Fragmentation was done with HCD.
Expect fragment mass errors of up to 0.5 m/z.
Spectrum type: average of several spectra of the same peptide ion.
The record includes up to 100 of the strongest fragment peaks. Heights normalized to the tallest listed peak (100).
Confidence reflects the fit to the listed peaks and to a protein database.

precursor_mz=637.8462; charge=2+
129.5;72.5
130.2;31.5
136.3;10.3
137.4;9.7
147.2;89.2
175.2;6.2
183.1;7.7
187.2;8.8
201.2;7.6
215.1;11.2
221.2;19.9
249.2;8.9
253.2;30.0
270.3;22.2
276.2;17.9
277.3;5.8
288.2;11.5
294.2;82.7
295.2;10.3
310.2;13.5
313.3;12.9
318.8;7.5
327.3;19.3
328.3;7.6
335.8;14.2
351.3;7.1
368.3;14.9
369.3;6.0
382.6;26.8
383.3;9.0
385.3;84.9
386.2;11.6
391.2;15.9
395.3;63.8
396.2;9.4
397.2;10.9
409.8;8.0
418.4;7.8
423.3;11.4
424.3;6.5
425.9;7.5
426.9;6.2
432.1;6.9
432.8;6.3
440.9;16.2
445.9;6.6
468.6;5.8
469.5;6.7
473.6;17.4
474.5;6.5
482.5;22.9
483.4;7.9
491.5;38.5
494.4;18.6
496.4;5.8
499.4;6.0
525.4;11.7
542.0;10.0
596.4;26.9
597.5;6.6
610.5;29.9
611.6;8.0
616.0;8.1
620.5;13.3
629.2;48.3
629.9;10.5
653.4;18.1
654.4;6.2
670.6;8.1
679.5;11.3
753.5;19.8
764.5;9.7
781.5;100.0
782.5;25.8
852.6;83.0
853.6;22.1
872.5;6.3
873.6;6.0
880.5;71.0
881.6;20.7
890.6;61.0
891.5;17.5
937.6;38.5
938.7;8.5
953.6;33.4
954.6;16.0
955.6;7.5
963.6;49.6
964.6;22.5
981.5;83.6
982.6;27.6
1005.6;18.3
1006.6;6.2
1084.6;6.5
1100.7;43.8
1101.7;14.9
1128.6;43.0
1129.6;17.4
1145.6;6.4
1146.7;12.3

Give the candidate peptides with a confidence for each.
* LRDPNGQVTFK - 99%

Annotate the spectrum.
781.5: b7 | 147.2: y1 | 385.3: b3 | 981.5: b9 | 294.2: y2 | 880.5: b8 | 395.3: y3 | 890.6: y8 | 963.6: b9-H2O | 629.2: precursor-H2O^2+ | 1128.6: b10 | 491.5: b9^2+ | 253.2: b2-NH3 | 982.6: b9 isotope | 596.4: b5 | 782.5: b7 isotope | 270.3: b2 | 881.6: b8 isotope | 494.4: y4 | 1005.6: y9 | 653.4: b6 | 276.2: y2-H2O | 891.5: y8 isotope | 1129.6: b10 isotope | 440.9: b8^2+ | 368.3: b3-NH3 | 386.2: b3 isotope | 679.5: y6 | 397.2: y7^2+ | 396.2: y3 isotope | 597.5: b5 isotope | 445.9: y8^2+ | 872.5: y8-H2O | 654.4: b6 isotope | 1006.6: y9 isotope

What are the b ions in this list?
b2, b3, b5, b6, b7, b8, b9 and b10.

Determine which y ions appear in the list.
y1, y2, y3, y4, y6, y7, y8 and y9.

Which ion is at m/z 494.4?
Ion y4 is the peak at m/z 494.4: the last 4 residues (VTFK), charge 1+.

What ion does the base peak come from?
The annotation at m/z 781.5 is b7, which stands for the first 7 residues (LRDPNGQ), charge 1+.